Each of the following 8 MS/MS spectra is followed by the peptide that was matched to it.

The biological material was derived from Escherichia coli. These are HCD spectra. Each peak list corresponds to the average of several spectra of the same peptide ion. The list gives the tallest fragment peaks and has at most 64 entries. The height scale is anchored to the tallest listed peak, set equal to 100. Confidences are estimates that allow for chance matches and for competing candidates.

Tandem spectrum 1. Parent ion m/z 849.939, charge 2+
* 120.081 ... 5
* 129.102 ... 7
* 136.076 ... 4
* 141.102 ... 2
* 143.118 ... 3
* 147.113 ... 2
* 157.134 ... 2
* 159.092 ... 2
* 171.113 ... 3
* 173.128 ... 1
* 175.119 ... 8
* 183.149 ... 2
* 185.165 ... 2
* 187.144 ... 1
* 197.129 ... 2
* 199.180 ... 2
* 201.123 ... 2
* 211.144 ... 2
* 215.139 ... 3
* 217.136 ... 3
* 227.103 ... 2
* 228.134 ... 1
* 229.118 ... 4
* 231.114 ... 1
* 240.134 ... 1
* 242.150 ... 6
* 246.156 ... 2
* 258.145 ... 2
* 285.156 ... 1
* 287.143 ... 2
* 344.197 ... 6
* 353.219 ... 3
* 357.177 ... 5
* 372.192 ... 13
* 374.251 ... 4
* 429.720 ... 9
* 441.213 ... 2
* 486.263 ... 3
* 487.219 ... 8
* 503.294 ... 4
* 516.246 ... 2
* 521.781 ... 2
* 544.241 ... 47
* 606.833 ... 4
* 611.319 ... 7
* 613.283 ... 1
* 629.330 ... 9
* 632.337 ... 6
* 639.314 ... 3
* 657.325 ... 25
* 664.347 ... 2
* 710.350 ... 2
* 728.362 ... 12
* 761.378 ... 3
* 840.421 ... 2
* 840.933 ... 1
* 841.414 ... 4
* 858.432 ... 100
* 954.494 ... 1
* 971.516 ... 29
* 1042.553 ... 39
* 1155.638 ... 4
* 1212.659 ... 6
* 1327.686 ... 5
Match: Q[Gln->pyro-Glu]FIDGLALPEEEKAR [99%]
Mods: cyclisation to pyroglutamate on Q1 | Share of listed intensity explained: 88%
Marked peaks:
* 120.081 ... 5 "imm. F"
* 129.102 ... 7 "n/a"
* 136.076 ... 4 "n/a"
* 141.102 ... 2 "n/a"
* 143.118 ... 3 "GL-CO internal"
* 147.113 ... 2 "n/a"
* 157.134 ... 2 "n/a"
* 159.092 ... 2 "n/a"
* 171.113 ... 3 "GL internal"
* 173.128 ... 1 "n/a"
* 175.119 ... 8 "y1"
* 183.149 ... 2 "LP-CO internal"
* 185.165 ... 2 "n/a"
* 187.144 ... 1 "n/a"
* 197.129 ... 2 "n/a"
* 199.180 ... 2 "n/a"
* 201.123 ... 2 "ID-CO internal"
* 211.144 ... 2 "LP internal"
* 215.139 ... 3 "n/a"
* 217.136 ... 3 "n/a"
* 227.103 ... 2 "PE internal"
* 228.134 ... 1 "n/a"
* 229.118 ... 4 "ID internal"
* 231.114 ... 1 "a2"
* 240.134 ... 1 "EK-H2O internal"
* 242.150 ... 6 "GLA internal"
* 246.156 ... 2 "y2"
* 258.145 ... 2 "EK internal"
* 285.156 ... 1 "n/a"
* 287.143 ... 2 "n/a"
* 344.197 ... 6 "a3"
* 353.219 ... 3 "n/a"
* 357.177 ... 5 "DGLA internal"
* 372.192 ... 13 "b3"
* 374.251 ... 4 "y3"
* 429.720 ... 9 "y7^2"
* 441.213 ... 2 "n/a"
* 486.263 ... 3 "y8^2"
* 487.219 ... 8 "b4"
* 503.294 ... 4 "y4"
* 516.246 ... 2 "a5"
* 521.781 ... 2 "y9^2"
* 544.241 ... 47 "b5"
* 606.833 ... 4 "y11^2"
* 611.319 ... 7 "n/a"
* 613.283 ... 1 "PEEEK internal"
* 629.330 ... 9 "a6"
* 632.337 ... 6 "y5"
* 639.314 ... 3 "b6-H2O"
* 657.325 ... 25 "b6"
* 664.347 ... 2 "y12^2"
* 710.350 ... 2 "b7-H2O"
* 728.362 ... 12 "b7"
* 761.378 ... 3 "y6"
* 840.421 ... 2 "y7-H2O"
* 840.933 ... 1 "parent-H2O^2"
* 841.414 ... 4 "n/a"
* 858.432 ... 100 "y7"
* 954.494 ... 1 "y8-NH3"
* 971.516 ... 29 "y8"
* 1042.553 ... 39 "y9"
* 1155.638 ... 4 "y10"
* 1212.659 ... 6 "y11"
* 1327.686 ... 5 "y12"

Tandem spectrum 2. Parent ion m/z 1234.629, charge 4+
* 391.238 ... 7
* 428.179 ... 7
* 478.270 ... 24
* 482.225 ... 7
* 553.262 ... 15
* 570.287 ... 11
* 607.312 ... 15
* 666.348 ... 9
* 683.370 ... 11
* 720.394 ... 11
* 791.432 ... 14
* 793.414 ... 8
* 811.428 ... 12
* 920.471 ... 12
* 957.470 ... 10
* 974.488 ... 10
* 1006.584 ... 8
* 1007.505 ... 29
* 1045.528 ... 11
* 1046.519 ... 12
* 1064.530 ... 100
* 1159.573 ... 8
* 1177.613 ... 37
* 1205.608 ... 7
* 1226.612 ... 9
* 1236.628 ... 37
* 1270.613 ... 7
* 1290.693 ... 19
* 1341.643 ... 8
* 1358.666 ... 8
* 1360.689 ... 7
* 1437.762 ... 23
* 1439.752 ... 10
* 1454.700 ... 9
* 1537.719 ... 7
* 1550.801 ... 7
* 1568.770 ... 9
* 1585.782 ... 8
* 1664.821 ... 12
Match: QIQEALQYANQAQVTKP[Oxidation]QIQQTGEDITQDTLFLLGSEALESMIK [90%]
Mods: oxidation on P17 | Share of listed intensity explained: 80%
Marked peaks:
* 391.238 ... 7 "y3"
* 428.179 ... 7 "n/a"
* 478.270 ... 24 "y4"
* 482.225 ... 7 "b4-NH3"
* 553.262 ... 15 "b5-NH3"
* 570.287 ... 11 "b5"
* 607.312 ... 15 "y5"
* 666.348 ... 9 "b6-NH3"
* 683.370 ... 11 "b6"
* 720.394 ... 11 "y6"
* 791.432 ... 14 "y7"
* 793.414 ... 8 "b7-H2O"
* 811.428 ... 12 "b7"
* 920.471 ... 12 "y8"
* 957.470 ... 10 "b8-NH3"
* 974.488 ... 10 "b8"
* 1006.584 ... 8 "n/a"
* 1007.505 ... 29 "y9"
* 1045.528 ... 11 "b9"
* 1046.519 ... 12 "y10-H2O"
* 1064.530 ... 100 "y10"
* 1159.573 ... 8 "b10"
* 1177.613 ... 37 "y11"
* 1205.608 ... 7 "y22^2"
* 1226.612 ... 9 "n/a"
* 1236.628 ... 37 "n/a"
* 1270.613 ... 7 "b11-NH3"
* 1290.693 ... 19 "y12"
* 1341.643 ... 8 "b12-NH3"
* 1358.666 ... 8 "b12"
* 1360.689 ... 7 "n/a"
* 1437.762 ... 23 "y13"
* 1439.752 ... 10 "n/a"
* 1454.700 ... 9 "n/a"
* 1537.719 ... 7 "n/a"
* 1550.801 ... 7 "n/a"
* 1568.770 ... 9 "b14-NH3"
* 1585.782 ... 8 "b14"
* 1664.821 ... 12 "n/a"

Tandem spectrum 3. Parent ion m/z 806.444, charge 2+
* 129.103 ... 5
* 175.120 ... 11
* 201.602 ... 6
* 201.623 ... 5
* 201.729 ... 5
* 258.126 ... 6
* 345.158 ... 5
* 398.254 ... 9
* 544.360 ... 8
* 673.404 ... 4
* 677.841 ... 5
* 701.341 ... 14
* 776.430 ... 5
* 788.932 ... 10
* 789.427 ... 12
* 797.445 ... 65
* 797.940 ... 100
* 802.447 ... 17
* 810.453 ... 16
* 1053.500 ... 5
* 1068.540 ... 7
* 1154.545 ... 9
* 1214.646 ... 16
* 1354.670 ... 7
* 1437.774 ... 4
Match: QIRPLSDEEKAGLR [90%]
Mods: none | Share of listed intensity explained: 72%
Marked peaks:
* 129.103 ... 5 "n/a"
* 175.120 ... 11 "y1"
* 201.602 ... 6 "n/a"
* 201.623 ... 5 "n/a"
* 201.729 ... 5 "n/a"
* 258.126 ... 6 "n/a"
* 345.158 ... 5 "n/a"
* 398.254 ... 9 "b3"
* 544.360 ... 8 "y5"
* 673.404 ... 4 "y6"
* 677.841 ... 5 "n/a"
* 701.341 ... 14 "n/a"
* 776.430 ... 5 "n/a"
* 788.932 ... 10 "n/a"
* 789.427 ... 12 "n/a"
* 797.445 ... 65 "parent-H2O^2"
* 797.940 ... 100 "parent-NH3^2"
* 802.447 ... 17 "y7"
* 810.453 ... 16 "b7"
* 1053.500 ... 5 "n/a"
* 1068.540 ... 7 "b9"
* 1154.545 ... 9 "n/a"
* 1214.646 ... 16 "y11"
* 1354.670 ... 7 "n/a"
* 1437.774 ... 4 "b13"

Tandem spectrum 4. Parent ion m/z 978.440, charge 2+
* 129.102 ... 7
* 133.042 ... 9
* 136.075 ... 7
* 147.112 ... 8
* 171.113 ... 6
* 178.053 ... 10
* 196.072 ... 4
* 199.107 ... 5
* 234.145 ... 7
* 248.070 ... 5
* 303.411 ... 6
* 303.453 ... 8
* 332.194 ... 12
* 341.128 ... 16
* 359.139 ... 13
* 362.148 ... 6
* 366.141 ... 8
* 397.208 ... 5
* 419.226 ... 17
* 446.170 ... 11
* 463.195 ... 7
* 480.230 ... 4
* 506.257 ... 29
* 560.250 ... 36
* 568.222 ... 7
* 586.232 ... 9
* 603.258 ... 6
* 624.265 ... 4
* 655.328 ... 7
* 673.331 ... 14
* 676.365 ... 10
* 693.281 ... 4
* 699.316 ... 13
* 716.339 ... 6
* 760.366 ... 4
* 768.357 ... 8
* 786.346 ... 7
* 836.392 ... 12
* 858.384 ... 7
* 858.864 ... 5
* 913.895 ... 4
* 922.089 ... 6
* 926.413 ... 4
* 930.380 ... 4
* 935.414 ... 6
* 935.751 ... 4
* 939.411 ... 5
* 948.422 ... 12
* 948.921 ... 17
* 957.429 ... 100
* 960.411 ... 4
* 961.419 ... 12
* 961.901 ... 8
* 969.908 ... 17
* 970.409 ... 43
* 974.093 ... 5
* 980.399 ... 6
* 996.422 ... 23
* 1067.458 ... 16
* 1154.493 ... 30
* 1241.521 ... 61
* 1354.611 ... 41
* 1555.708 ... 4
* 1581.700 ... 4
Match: PTC[Carbamidomethyl]SRLSSAC[Carbamidomethyl]C[Carbamidomethyl]GLSSGQK [99%]
Mods: carbamidomethylation on C3, carbamidomethylation on C10 and carbamidomethylation on C11 | Share of listed intensity explained: 41%
Marked peaks:
* 129.102 ... 7 "y1-H2O"
* 133.042 ... 9 "imm. C(cam)"
* 136.075 ... 7 "n/a"
* 147.112 ... 8 "y1"
* 171.113 ... 6 "a2"
* 178.053 ... 10 "n/a"
* 196.072 ... 4 "n/a"
* 199.107 ... 5 "b2"
* 234.145 ... 7 "n/a"
* 248.070 ... 5 "C[Carbamidomethyl]S internal"
* 303.411 ... 6 "n/a"
* 303.453 ... 8 "n/a"
* 332.194 ... 12 "y3"
* 341.128 ... 16 "b3-H2O"
* 359.139 ... 13 "b3"
* 362.148 ... 6 "n/a"
* 366.141 ... 8 "n/a"
* 397.208 ... 5 "n/a"
* 419.226 ... 17 "y4"
* 446.170 ... 11 "b4"
* 463.195 ... 7 "n/a"
* 480.230 ... 4 "n/a"
* 506.257 ... 29 "y5"
* 560.250 ... 36 "n/a"
* 568.222 ... 7 "n/a"
* 586.232 ... 9 "n/a"
* 603.258 ... 6 "n/a"
* 624.265 ... 4 "n/a"
* 655.328 ... 7 "n/a"
* 673.331 ... 14 "n/a"
* 676.365 ... 10 "y7"
* 693.281 ... 4 "n/a"
* 699.316 ... 13 "n/a"
* 716.339 ... 6 "n/a"
* 760.366 ... 4 "n/a"
* 768.357 ... 8 "n/a"
* 786.346 ... 7 "n/a"
* 836.392 ... 12 "y8"
* 858.384 ... 7 "n/a"
* 858.864 ... 5 "n/a"
* 913.895 ... 4 "n/a"
* 922.089 ... 6 "n/a"
* 926.413 ... 4 "n/a"
* 930.380 ... 4 "n/a"
* 935.414 ... 6 "n/a"
* 935.751 ... 4 "n/a"
* 939.411 ... 5 "n/a"
* 948.422 ... 12 "n/a"
* 948.921 ... 17 "n/a"
* 957.429 ... 100 "n/a"
* 960.411 ... 4 "n/a"
* 961.419 ... 12 "n/a"
* 961.901 ... 8 "n/a"
* 969.908 ... 17 "n/a"
* 970.409 ... 43 "n/a"
* 974.093 ... 5 "n/a"
* 980.399 ... 6 "n/a"
* 996.422 ... 23 "y9"
* 1067.458 ... 16 "y10"
* 1154.493 ... 30 "y11"
* 1241.521 ... 61 "y12"
* 1354.611 ... 41 "y13"
* 1555.708 ... 4 "n/a"
* 1581.700 ... 4 "n/a"

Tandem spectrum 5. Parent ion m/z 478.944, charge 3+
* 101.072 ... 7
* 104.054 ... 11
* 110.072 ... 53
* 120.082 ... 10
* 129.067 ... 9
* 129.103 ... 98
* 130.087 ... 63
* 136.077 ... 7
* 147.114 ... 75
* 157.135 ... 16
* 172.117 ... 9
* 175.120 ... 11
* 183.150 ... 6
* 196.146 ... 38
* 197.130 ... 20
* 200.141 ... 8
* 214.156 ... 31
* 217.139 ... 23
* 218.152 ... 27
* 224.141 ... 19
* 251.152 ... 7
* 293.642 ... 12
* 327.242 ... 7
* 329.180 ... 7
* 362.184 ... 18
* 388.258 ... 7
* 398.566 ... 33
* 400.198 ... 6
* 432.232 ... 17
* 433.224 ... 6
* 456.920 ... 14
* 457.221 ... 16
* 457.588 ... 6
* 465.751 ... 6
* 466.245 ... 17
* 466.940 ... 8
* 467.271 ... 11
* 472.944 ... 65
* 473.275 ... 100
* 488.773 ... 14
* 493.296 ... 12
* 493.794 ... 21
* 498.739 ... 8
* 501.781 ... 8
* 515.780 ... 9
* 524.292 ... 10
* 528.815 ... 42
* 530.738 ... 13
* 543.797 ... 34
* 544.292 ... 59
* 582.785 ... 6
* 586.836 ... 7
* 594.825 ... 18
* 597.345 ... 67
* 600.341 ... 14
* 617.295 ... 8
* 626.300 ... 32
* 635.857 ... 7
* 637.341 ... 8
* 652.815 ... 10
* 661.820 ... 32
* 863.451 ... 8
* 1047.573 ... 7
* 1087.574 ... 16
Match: QIHALRDNVGLAK [99%]
Mods: none | Share of listed intensity explained: 67%
Marked peaks:
* 101.072 ... 7 "a1"
* 104.054 ... 11 "n/a"
* 110.072 ... 53 "imm. H"
* 120.082 ... 10 "n/a"
* 129.067 ... 9 "n/a"
* 129.103 ... 98 "y1-H2O"
* 130.087 ... 63 "y1-NH3"
* 136.077 ... 7 "n/a"
* 147.114 ... 75 "y1"
* 157.135 ... 16 "n/a"
* 172.117 ... 9 "n/a"
* 175.120 ... 11 "n/a"
* 183.150 ... 6 "n/a"
* 196.146 ... 38 "n/a"
* 197.130 ... 20 "n/a"
* 200.141 ... 8 "y2-H2O"
* 214.156 ... 31 "a2"
* 217.139 ... 23 "n/a"
* 218.152 ... 27 "y2"
* 224.141 ... 19 "b2-H2O"
* 251.152 ... 7 "IH internal"
* 293.642 ... 12 "n/a"
* 327.242 ... 7 "n/a"
* 329.180 ... 7 "n/a"
* 362.184 ... 18 "b3-NH3"
* 388.258 ... 7 "y4"
* 398.566 ... 33 "y11^3"
* 400.198 ... 6 "n/a"
* 432.232 ... 17 "n/a"
* 433.224 ... 6 "b4-NH3"
* 456.920 ... 14 "n/a"
* 457.221 ... 16 "n/a"
* 457.588 ... 6 "n/a"
* 465.751 ... 6 "b8-H2O^2"
* 466.245 ... 17 "b8-NH3^2"
* 466.940 ... 8 "n/a"
* 467.271 ... 11 "n/a"
* 472.944 ... 65 "parent-H2O^3"
* 473.275 ... 100 "parent-NH3^3"
* 488.773 ... 14 "n/a"
* 493.296 ... 12 "y9^2"
* 493.794 ... 21 "n/a"
* 498.739 ... 8 "n/a"
* 501.781 ... 8 "n/a"
* 515.780 ... 9 "b9-NH3^2"
* 524.292 ... 10 "b9^2"
* 528.815 ... 42 "y10^2"
* 530.738 ... 13 "n/a"
* 543.797 ... 34 "b10-H2O^2"
* 544.292 ... 59 "b10-NH3^2"
* 582.785 ... 6 "n/a"
* 586.836 ... 7 "n/a"
* 594.825 ... 18 "n/a"
* 597.345 ... 67 "y11^2"
* 600.341 ... 14 "b11-H2O^2"
* 617.295 ... 8 "n/a"
* 626.300 ... 32 "n/a"
* 635.857 ... 7 "b12-H2O^2"
* 637.341 ... 8 "n/a"
* 652.815 ... 10 "n/a"
* 661.820 ... 32 "n/a"
* 863.451 ... 8 "n/a"
* 1047.573 ... 7 "b9"
* 1087.574 ... 16 "b10-NH3"

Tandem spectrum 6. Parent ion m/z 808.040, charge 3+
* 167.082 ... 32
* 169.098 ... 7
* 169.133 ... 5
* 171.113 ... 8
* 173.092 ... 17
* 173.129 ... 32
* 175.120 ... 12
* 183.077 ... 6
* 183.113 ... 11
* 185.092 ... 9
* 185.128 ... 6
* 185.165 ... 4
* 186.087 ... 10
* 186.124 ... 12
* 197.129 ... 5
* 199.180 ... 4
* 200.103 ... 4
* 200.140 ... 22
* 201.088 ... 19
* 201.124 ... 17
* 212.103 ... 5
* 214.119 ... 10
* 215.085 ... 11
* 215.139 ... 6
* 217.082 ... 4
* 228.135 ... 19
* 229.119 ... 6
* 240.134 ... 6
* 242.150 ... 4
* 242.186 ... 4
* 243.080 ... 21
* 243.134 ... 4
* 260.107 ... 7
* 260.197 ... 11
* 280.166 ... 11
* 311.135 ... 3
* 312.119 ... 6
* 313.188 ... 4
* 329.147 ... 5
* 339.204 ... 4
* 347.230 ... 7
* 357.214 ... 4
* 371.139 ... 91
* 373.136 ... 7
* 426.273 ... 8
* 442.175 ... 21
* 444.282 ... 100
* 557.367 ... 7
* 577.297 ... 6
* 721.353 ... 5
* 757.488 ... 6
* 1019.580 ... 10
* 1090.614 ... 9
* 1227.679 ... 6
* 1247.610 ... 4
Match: Q[Gln->pyro-Glu]MQAEC[Carbamidomethyl]TFTN[Deamidated]HAFDSLIPSLK [99%]
Mods: cyclisation to pyroglutamate on Q1, carbamidomethylation on C6 and deamidation on N10 | Share of listed intensity explained: 70%
Marked peaks:
* 167.082 ... 32 "PS-H2O internal"
* 169.098 ... 7 "n/a"
* 169.133 ... 5 "n/a"
* 171.113 ... 8 "n/a"
* 173.092 ... 17 "AE-CO internal"
* 173.129 ... 32 "SL-CO internal"
* 175.120 ... 12 "n/a"
* 183.077 ... 6 "AE-H2O internal"
* 183.113 ... 11 "SL-H2O internal"
* 185.092 ... 9 "PS internal"
* 185.128 ... 6 "n/a"
* 185.165 ... 4 "n/a"
* 186.087 ... 10 "n/a"
* 186.124 ... 12 "n/a"
* 197.129 ... 5 "n/a"
* 199.180 ... 4 "n/a"
* 200.103 ... 4 "QA internal"
* 200.140 ... 22 "n/a"
* 201.088 ... 19 "AE internal"
* 201.124 ... 17 "SL internal"
* 212.103 ... 5 "n/a"
* 214.119 ... 10 "n/a"
* 215.085 ... 11 "a2"
* 215.139 ... 6 "n/a"
* 217.082 ... 4 "TN[Deamidated] internal"
* 228.135 ... 19 "n/a"
* 229.119 ... 6 "n/a"
* 240.134 ... 6 "n/a"
* 242.150 ... 4 "n/a"
* 242.186 ... 4 "y2-H2O"
* 243.080 ... 21 "b2"
* 243.134 ... 4 "n/a"
* 260.107 ... 7 "MQ internal"
* 260.197 ... 11 "y2"
* 280.166 ... 11 "n/a"
* 311.135 ... 3 "QAE-H2O internal"
* 312.119 ... 6 "n/a"
* 313.188 ... 4 "n/a"
* 329.147 ... 5 "QAE internal"
* 339.204 ... 4 "n/a"
* 347.230 ... 7 "y3"
* 357.214 ... 4 "n/a"
* 371.139 ... 91 "b3"
* 373.136 ... 7 "n/a"
* 426.273 ... 8 "y4-H2O"
* 442.175 ... 21 "b4"
* 444.282 ... 100 "y4"
* 557.367 ... 7 "y5"
* 577.297 ... 6 "n/a"
* 721.353 ... 5 "n/a"
* 757.488 ... 6 "y7"
* 1019.580 ... 10 "y9"
* 1090.614 ... 9 "y10"
* 1227.679 ... 6 "y11"
* 1247.610 ... 4 "n/a"

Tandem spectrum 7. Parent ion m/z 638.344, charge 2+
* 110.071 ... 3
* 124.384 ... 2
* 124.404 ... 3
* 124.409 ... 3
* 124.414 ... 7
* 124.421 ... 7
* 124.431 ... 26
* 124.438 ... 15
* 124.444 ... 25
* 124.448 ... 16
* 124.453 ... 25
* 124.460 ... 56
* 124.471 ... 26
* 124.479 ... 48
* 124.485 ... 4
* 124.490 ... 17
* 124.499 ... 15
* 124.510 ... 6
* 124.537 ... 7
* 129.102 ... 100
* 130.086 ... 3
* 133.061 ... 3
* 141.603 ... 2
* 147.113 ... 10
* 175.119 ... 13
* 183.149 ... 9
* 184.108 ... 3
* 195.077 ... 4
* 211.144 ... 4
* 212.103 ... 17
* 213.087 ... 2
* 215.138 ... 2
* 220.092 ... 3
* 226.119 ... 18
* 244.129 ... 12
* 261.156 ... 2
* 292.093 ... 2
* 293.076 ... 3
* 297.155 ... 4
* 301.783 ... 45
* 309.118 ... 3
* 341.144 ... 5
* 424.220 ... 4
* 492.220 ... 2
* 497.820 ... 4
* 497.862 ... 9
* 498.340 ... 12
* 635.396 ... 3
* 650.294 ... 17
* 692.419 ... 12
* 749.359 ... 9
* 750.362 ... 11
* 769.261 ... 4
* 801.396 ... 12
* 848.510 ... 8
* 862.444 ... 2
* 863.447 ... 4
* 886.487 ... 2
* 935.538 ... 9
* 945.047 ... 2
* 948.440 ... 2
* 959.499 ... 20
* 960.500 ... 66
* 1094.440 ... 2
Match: PNESGVGHPILR [90%]
Mods: none | Share of listed intensity explained: 11%
Marked peaks:
* 110.071 ... 3 "imm. H"
* 124.384 ... 2 "n/a"
* 124.404 ... 3 "n/a"
* 124.409 ... 3 "n/a"
* 124.414 ... 7 "n/a"
* 124.421 ... 7 "n/a"
* 124.431 ... 26 "n/a"
* 124.438 ... 15 "n/a"
* 124.444 ... 25 "n/a"
* 124.448 ... 16 "n/a"
* 124.453 ... 25 "n/a"
* 124.460 ... 56 "n/a"
* 124.471 ... 26 "n/a"
* 124.479 ... 48 "n/a"
* 124.485 ... 4 "n/a"
* 124.490 ... 17 "n/a"
* 124.499 ... 15 "n/a"
* 124.510 ... 6 "n/a"
* 124.537 ... 7 "n/a"
* 129.102 ... 100 "n/a"
* 130.086 ... 3 "n/a"
* 133.061 ... 3 "n/a"
* 141.603 ... 2 "n/a"
* 147.113 ... 10 "n/a"
* 175.119 ... 13 "y1"
* 183.149 ... 9 "n/a"
* 184.108 ... 3 "a2"
* 195.077 ... 4 "b2-NH3"
* 211.144 ... 4 "n/a"
* 212.103 ... 17 "b2"
* 213.087 ... 2 "n/a"
* 215.138 ... 2 "n/a"
* 220.092 ... 3 "n/a"
* 226.119 ... 18 "n/a"
* 244.129 ... 12 "n/a"
* 261.156 ... 2 "n/a"
* 292.093 ... 2 "n/a"
* 293.076 ... 3 "n/a"
* 297.155 ... 4 "n/a"
* 301.783 ... 45 "n/a"
* 309.118 ... 3 "n/a"
* 341.144 ... 5 "b3"
* 424.220 ... 4 "n/a"
* 492.220 ... 2 "n/a"
* 497.820 ... 4 "n/a"
* 497.862 ... 9 "n/a"
* 498.340 ... 12 "y4"
* 635.396 ... 3 "y5"
* 650.294 ... 17 "n/a"
* 692.419 ... 12 "y6"
* 749.359 ... 9 "n/a"
* 750.362 ... 11 "n/a"
* 769.261 ... 4 "n/a"
* 801.396 ... 12 "n/a"
* 848.510 ... 8 "y8"
* 862.444 ... 2 "n/a"
* 863.447 ... 4 "n/a"
* 886.487 ... 2 "n/a"
* 935.538 ... 9 "y9"
* 945.047 ... 2 "n/a"
* 948.440 ... 2 "n/a"
* 959.499 ... 20 "n/a"
* 960.500 ... 66 "n/a"
* 1094.440 ... 2 "n/a"

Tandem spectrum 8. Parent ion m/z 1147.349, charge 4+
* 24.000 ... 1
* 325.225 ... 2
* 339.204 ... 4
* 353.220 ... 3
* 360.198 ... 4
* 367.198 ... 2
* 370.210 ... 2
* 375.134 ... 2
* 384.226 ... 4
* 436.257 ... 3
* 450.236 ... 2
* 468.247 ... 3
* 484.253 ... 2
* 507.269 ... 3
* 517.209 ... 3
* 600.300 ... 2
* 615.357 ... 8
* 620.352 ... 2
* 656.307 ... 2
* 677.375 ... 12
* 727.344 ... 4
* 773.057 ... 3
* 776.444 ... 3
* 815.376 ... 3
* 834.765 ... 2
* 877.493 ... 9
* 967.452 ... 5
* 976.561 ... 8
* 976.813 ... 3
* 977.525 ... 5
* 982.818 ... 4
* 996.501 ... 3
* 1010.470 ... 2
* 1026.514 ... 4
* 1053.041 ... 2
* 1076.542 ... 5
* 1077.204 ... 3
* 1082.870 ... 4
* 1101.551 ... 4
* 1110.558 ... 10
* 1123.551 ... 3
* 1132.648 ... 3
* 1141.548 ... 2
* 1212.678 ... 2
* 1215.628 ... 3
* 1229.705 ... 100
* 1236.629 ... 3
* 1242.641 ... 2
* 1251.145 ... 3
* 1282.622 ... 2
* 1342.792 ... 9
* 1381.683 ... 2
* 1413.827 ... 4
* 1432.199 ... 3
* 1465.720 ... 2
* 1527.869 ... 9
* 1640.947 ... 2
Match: QGVVTDNGNVILDVHGMEILDPIAMENAINAIPGVVTVGLFANR [90%]
Mods: none | Share of listed intensity explained: 77%
Marked peaks:
* 24.000 ... 1 "n/a"
* 325.225 ... 2 "n/a"
* 339.204 ... 4 "AIPG internal"
* 353.220 ... 3 "PGVV internal"
* 360.198 ... 4 "y3"
* 367.198 ... 2 "b4-NH3"
* 370.210 ... 2 "AINA internal"
* 375.134 ... 2 "MEN internal"
* 384.226 ... 4 "b4"
* 436.257 ... 3 "n/a"
* 450.236 ... 2 "n/a"
* 468.247 ... 3 "b5-NH3"
* 484.253 ... 2 "n/a"
* 507.269 ... 3 "y4"
* 517.209 ... 3 "n/a"
* 600.300 ... 2 "b6"
* 615.357 ... 8 "y12^2"
* 620.352 ... 2 "y5"
* 656.307 ... 2 "PIAMEN internal"
* 677.375 ... 12 "y6"
* 727.344 ... 4 "n/a"
* 773.057 ... 3 "n/a"
* 776.444 ... 3 "y7"
* 815.376 ... 3 "n/a"
* 834.765 ... 2 "n/a"
* 877.493 ... 9 "y8"
* 967.452 ... 5 "b10-NH3"
* 976.561 ... 8 "y9"
* 976.813 ... 3 "n/a"
* 977.525 ... 5 "n/a"
* 982.818 ... 4 "n/a"
* 996.501 ... 3 "b19^2"
* 1010.470 ... 2 "n/a"
* 1026.514 ... 4 "n/a"
* 1053.041 ... 2 "b20^2"
* 1076.542 ... 5 "n/a"
* 1077.204 ... 3 "n/a"
* 1082.870 ... 4 "n/a"
* 1101.551 ... 4 "b21-H2O^2"
* 1110.558 ... 10 "b21^2"
* 1123.551 ... 3 "n/a"
* 1132.648 ... 3 "y11"
* 1141.548 ... 2 "n/a"
* 1212.678 ... 2 "y12-NH3"
* 1215.628 ... 3 "b23^2"
* 1229.705 ... 100 "y12"
* 1236.629 ... 3 "n/a"
* 1242.641 ... 2 "b24-NH3^2"
* 1251.145 ... 3 "b24^2"
* 1282.622 ... 2 "n/a"
* 1342.792 ... 9 "y13"
* 1381.683 ... 2 "n/a"
* 1413.827 ... 4 "y14"
* 1432.199 ... 3 "n/a"
* 1465.720 ... 2 "n/a"
* 1527.869 ... 9 "y15"
* 1640.947 ... 2 "y16"